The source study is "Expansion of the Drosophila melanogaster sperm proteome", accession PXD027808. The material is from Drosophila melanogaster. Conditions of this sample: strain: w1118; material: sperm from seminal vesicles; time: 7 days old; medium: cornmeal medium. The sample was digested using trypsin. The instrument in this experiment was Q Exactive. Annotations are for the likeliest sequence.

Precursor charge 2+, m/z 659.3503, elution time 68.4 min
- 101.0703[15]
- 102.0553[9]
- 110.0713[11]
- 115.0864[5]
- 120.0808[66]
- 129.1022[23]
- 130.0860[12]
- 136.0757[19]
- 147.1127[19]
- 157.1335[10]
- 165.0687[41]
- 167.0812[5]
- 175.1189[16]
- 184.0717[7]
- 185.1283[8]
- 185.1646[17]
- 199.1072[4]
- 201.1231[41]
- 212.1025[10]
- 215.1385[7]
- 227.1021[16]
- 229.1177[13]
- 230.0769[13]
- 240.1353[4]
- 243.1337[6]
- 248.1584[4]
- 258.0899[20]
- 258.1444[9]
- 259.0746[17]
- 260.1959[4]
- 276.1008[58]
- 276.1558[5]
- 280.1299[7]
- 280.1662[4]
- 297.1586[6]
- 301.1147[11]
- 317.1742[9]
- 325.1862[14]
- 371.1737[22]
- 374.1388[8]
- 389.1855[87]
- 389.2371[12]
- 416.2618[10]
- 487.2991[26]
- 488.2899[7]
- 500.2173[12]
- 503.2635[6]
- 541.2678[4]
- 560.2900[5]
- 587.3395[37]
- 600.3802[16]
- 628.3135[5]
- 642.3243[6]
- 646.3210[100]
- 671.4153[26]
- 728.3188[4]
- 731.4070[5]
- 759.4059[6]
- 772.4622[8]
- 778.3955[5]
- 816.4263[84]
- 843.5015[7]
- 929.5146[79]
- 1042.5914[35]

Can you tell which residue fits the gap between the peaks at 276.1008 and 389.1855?
The two peaks differ by 113.0847; this matches leucine or isoleucine (L/I), residue mass 113.0841.

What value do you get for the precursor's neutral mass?
Multiplying (m/z − 1.00728) by 2 gives a neutral mass of 1316.686 Da.

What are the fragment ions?
646.3210	y5
389.1855	b3
816.4263	y7
929.5146	y8
276.1008	b2
1042.5914	y9
129.1022	y1-18
371.1737	b3-18
258.0899	b2-18
147.1127	y1
259.0746	b2-17
101.0703	immonium Q
325.1862	b3-64
389.2371	y3
500.2173	int PC[Carbamidomethyl]IE
130.0860	y1-17
212.1025	b2-64
258.1444	y2-18
102.0553	immonium E
215.1385	int IE-28
759.4059	y6
243.1337	int IE
276.1558	y2
628.3135	y5-18

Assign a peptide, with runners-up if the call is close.
M[Oxidation]QLLGLPC[Carbamidomethyl]IEK
Probability correct: 99%
Alternative assignments: nothing close

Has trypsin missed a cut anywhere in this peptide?
No missed cleavages.